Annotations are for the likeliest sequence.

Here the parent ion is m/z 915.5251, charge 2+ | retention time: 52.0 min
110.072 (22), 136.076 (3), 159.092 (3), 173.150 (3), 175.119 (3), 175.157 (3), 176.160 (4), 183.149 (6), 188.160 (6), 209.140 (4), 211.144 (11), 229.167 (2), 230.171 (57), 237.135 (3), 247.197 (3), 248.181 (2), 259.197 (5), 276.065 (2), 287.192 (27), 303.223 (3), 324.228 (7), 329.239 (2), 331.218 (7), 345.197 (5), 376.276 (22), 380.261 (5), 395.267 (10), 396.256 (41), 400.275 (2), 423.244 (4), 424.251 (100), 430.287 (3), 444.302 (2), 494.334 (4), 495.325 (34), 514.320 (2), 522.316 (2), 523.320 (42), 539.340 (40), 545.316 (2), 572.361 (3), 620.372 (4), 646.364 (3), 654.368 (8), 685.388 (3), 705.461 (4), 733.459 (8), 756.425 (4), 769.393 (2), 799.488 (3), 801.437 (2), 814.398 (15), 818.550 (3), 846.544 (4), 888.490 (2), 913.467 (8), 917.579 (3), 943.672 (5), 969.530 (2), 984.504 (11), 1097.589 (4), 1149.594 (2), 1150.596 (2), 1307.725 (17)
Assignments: 376.28 is y1 +K(tmt) | 539.34 is y2 +Y | 654.37 is y3 +D | 814.40 is y4 +C(cam) | 913.47 is y5 +V | 984.50 is y6 +A | 1097.59 is y7 +I | 1307.73 is y9 +PL | 287.19 is b1 +(tmt)-G | 424.25 is b2 +H | 523.32 is b3 +V | 620.37 is b4 +P | 733.46 is b5 +L | 846.54 is b6 +I | 917.58 is b7 +A | 522.32 is y2-NH3 | 259.20 is a1 | 396.26 is a2 | 495.33 is a3 | 705.46 is a5 | 818.55 is a6 | 183.15 is PL-CO internal | 209.14 is HV-CO internal | 211.14 is PL internal | 237.14 is HV internal | 276.07 is C(cam)D internal | 324.23 is PLI internal | 395.27 is PLIA internal | 494.33 is PLIAV internal | 110.07 is H immonium | 136.08 is Y immonium | 230.17 is cleaved tag
Putative IDs:
* (tmt)-GHVPLIAVC(cam)DYK(tmt) [99%]
Elemental formula: C78[13C]8H138N18[15N]2O21S
Intensity explained: 84%
Bond coverage: 11 of 11
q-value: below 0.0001
Organism: Mus musculus
Precursor neutral mass: 1829.036 Da
Stretches of unproven order: none

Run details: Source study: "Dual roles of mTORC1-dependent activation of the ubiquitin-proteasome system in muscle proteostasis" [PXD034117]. Organism: Mus musculus. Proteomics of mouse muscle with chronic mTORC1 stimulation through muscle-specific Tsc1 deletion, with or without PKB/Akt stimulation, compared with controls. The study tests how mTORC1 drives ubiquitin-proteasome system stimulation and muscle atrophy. The sample: material: skeletal muscle. The protease used was trypsin. These spectra were measured on Q Exactive HF.